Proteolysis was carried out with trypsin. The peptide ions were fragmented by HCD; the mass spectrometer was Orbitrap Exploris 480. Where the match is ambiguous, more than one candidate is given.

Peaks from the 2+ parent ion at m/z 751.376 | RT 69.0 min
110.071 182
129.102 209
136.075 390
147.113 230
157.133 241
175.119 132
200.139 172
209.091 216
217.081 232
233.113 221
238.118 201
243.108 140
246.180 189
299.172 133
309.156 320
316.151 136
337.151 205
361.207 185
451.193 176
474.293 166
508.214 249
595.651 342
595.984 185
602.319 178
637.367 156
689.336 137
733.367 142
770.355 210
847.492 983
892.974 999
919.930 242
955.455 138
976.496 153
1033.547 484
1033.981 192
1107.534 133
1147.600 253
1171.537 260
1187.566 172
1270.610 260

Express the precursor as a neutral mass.
Take the m/z, subtract 1.00728, multiply what remains by 2, and you get 1500.737 Da.

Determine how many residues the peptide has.
The peptide has 14 residues.

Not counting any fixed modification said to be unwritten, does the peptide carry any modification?
No reportable modification.

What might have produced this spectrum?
{"EPGANGEPLYLDVK": 0.99}

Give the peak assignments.
- 147.11: y1
- 246.18: y2
- 361.21: y3
- 474.29: y4
- 847.49: y7
- 1033.55: y9
- 1147.60: y10
- 129.10: y1-H2O
- 209.09: b2-H2O
- 337.15: b4-H2O
- 451.19: b5-H2O
- 508.21: b6-H2O
- 243.11: int(GAN)
- 602.32: int(PLYLD)
- 136.08: immonium Y